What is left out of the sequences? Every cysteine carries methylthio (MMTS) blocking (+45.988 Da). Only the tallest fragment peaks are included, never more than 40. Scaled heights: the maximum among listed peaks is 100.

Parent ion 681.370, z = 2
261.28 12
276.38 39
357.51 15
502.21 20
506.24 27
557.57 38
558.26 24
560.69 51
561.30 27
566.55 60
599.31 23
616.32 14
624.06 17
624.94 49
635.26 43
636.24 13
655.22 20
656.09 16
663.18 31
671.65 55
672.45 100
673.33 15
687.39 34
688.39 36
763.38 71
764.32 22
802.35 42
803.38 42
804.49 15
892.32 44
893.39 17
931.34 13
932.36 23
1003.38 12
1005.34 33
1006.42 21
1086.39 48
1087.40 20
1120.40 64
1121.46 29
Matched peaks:
y2 +TR: 276.38
y4 +TE: 506.24
y5 +E: 635.26
y6 +K: 763.38
y7 +E: 892.32
y8 +L: 1005.34
y9 +D: 1120.40
y9²⁺: 560.69
y10²⁺ +K: 624.94
b5: 599.31
b9: 1086.39
prec-H2O²⁺: 672.45
y5 13C: 636.24
y6 13C: 764.32
y7 13C: 893.39
y8 13C: 1006.42
b9 13C: 1087.40
y9 13C: 1121.46
Best candidate: LKDLEKETETR - near certain
Elemental formula: C57H100N16O22 | Calculated mass: 1360.7198 Da | Backbone bonds with an ion: 8 of 10 | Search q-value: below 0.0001 | From protein: K Homology domain-containing protein (BEMITA_LOCUS978, A0A9P0EW62) | Location: 145-155 | Organism: Bemisia tabaci | Order not fixed by the main ion series: T8-E9, T10-R11

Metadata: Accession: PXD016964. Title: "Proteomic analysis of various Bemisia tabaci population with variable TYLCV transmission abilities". This one is from Bemisia tabaci. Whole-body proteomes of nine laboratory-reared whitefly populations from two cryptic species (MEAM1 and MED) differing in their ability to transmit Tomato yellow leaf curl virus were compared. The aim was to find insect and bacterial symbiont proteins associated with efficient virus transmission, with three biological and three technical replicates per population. Experimental condition: material: whole adult insects; medium: cotton seedlings. The peptides come from proteins digested with trypsin. Tandem mass spectra were obtained on LTQ Orbitrap Velos. The fragment scans are low resolution (about ±0.5 m/z).